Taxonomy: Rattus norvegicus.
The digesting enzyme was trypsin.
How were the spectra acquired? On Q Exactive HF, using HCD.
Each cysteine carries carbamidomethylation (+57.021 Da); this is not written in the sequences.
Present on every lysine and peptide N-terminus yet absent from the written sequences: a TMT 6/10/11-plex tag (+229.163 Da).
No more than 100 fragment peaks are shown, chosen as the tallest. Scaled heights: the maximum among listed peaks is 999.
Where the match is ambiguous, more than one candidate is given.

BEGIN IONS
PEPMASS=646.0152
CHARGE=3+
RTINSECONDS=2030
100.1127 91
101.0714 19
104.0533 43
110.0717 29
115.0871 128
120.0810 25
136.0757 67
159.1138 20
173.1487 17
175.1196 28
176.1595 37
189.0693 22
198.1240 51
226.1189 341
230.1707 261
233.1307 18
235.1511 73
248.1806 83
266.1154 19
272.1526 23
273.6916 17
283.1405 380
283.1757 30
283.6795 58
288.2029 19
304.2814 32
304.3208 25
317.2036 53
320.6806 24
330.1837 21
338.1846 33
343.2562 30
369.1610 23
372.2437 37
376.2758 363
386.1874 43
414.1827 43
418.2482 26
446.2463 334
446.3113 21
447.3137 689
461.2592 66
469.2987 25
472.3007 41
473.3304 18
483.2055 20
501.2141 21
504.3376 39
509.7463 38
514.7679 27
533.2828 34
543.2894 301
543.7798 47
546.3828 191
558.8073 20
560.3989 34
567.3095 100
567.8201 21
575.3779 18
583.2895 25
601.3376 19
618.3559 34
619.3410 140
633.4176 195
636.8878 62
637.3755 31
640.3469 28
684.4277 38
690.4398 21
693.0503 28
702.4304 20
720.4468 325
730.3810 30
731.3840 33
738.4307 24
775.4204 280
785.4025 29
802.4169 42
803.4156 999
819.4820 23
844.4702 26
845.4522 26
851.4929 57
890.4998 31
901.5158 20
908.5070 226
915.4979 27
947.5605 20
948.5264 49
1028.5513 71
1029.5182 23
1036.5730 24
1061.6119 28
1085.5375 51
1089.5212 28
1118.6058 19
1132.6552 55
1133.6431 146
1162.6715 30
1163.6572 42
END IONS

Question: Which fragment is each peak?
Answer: [(376.2758, "y1"), (447.3137, "y2"), (546.3828, "y3"), (273.6916, "y3 2+"), (633.4176, "y4"), (720.4468, "y5"), (851.4929, "y6"), (908.5070, "y7"), (1036.5730, "y8"), (567.3095, "y9 2+"), (317.2036, "b1"), (446.2463, "b2"), (543.2894, "b3"), (640.3469, "b4"), (803.4156, "b5"), (1085.5375, "b8"), (702.4304, "y5-H2O"), (890.4998, "y7-H2O"), (558.8073, "y9-NH3 2+"), (785.4025, "b5-H2O"), (418.2482, "a2"), (775.4204, "a5"), (189.0693, "int GM"), (198.1240, "int PQ-CO"), (226.1189, "int PQ"), (283.1405, "int PQG"), (414.1827, "int PQGM"), (501.2141, "int PQGMS"), (583.2895, "int PPYPQ"), (101.0714, "immonium Q"), (104.0533, "immonium M"), (136.0757, "immonium Y"), (230.1707, "tag ion")]

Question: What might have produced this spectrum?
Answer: SEPPYPQGMSSVAK
Match probability: 0.99

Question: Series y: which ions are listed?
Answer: y1, y2, y3, y4, y5, y6, y7, y8 and y9.

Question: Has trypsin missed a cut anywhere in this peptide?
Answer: No missed cleavages.

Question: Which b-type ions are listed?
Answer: b1, b2, b3, b4, b5 and b8.

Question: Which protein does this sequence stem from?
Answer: Ribosomal protein S6 kinase (Rps6ka5, D3ZY17), residues 302 to 315.